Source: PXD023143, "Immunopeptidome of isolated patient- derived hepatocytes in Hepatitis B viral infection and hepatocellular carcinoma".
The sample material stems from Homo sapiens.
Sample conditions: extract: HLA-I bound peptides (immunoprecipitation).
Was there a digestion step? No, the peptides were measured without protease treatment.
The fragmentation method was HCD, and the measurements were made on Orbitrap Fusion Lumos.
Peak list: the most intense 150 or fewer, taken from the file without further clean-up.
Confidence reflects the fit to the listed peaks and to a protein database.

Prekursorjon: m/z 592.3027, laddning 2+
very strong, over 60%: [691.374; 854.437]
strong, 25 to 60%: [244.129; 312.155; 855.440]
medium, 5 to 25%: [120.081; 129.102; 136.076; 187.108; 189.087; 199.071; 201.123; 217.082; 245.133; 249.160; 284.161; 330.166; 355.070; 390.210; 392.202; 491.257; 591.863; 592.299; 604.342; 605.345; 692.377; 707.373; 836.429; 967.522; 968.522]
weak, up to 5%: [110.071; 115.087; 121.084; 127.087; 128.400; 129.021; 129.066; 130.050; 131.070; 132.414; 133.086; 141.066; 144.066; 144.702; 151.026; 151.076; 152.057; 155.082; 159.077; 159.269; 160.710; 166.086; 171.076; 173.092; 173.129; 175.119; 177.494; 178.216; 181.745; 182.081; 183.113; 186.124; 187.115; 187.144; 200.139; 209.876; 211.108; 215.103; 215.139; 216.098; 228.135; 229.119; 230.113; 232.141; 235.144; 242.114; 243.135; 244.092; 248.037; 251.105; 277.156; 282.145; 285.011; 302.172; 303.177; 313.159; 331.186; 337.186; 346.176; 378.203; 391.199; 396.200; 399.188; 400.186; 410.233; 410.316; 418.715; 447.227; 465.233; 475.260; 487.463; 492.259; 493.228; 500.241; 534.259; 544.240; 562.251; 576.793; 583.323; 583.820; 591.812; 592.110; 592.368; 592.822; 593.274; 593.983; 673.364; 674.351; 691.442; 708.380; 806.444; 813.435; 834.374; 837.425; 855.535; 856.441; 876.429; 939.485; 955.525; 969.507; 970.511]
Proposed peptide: DTIYSLTSAGR (99%)
Modified residues: none
Mass error: +2.3 ppm
Share of listed intensity explained: 68%
Peak identities:
ion	m/z
y8	854.437
y7	691.374
y8 isotope	855.440
b3-18	312.155
y5	491.257
y7 isotope	692.377
y6	604.342
b2	217.082
imm(Y)	136.076
y9	967.522
a2	189.087
precursor^2+	592.299
y4	390.210
b3	330.166
y9 isotope	968.522
int. IY-28	249.160
b2-18	199.071
y6 isotope	605.345
y8-18	836.429
int. SL	201.123
y8-18 isotope	837.425
b5-18	562.251
y3	303.177
y7-18	673.364
y5 isotope	492.259
y1	175.119
b3-18 isotope	313.159
y8 2nd isotope	856.441
int. TI-28	187.144
int. IY	277.156
a3	302.172
int. SL-18	183.113
int. SAG	216.098
y2	232.141
int. TI	215.139
y9-18^2+	475.260
a4	465.233
int. TIY	378.203
y7-17	674.351
b4	493.228
y8-18^2+	418.715
y7-18^2+	337.186
int. SA	159.077
int. YS	251.105
int. SL-28	173.129
int. AG	129.066
int. SA-18	141.066